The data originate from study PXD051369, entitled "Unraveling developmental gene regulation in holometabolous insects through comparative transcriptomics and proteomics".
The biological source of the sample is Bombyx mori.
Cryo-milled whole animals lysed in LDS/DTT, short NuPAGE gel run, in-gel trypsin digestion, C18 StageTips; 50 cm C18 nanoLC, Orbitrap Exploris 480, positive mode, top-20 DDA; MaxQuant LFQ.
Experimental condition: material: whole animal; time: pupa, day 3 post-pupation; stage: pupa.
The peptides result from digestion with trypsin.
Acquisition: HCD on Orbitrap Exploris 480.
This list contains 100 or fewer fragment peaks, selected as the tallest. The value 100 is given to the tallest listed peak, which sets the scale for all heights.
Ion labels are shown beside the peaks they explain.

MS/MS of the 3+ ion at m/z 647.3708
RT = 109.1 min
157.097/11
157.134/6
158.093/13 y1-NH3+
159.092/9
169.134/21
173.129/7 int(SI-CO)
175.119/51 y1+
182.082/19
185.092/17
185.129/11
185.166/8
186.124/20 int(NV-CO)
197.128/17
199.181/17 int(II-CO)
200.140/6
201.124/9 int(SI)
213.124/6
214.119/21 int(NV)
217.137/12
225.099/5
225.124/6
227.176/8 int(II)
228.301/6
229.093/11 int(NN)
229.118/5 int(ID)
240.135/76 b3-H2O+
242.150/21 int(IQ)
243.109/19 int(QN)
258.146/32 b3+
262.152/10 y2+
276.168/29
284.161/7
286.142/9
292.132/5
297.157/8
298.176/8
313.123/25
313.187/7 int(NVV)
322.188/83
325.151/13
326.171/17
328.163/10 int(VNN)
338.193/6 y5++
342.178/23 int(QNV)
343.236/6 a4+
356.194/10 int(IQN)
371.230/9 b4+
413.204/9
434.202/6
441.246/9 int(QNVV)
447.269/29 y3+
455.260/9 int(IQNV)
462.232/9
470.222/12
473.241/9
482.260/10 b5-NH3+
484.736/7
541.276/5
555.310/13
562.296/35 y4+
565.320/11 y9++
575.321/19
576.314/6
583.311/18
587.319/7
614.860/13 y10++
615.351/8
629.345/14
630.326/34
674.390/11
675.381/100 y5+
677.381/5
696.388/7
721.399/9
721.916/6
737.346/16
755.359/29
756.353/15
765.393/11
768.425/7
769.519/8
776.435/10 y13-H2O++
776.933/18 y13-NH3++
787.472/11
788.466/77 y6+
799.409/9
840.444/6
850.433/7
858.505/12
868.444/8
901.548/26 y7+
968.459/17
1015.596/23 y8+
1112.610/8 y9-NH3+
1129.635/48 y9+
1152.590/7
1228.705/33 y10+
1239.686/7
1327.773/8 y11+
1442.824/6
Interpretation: GSIIQNVVNNLIIDK[Carbamidomethyl]SR (90%)
Molecular formula: C83H146N26O27 | Calculated mass: 1939.0851 Da | Intensity explained: 53% | Bond coverage: 13 of 16 | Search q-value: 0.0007 | From protein: Low molecular mass lipoprotein 4 (LP4, Q00801) | Residues: 62-78 | Order not shown by the fragments: G1-I3, Q5-N6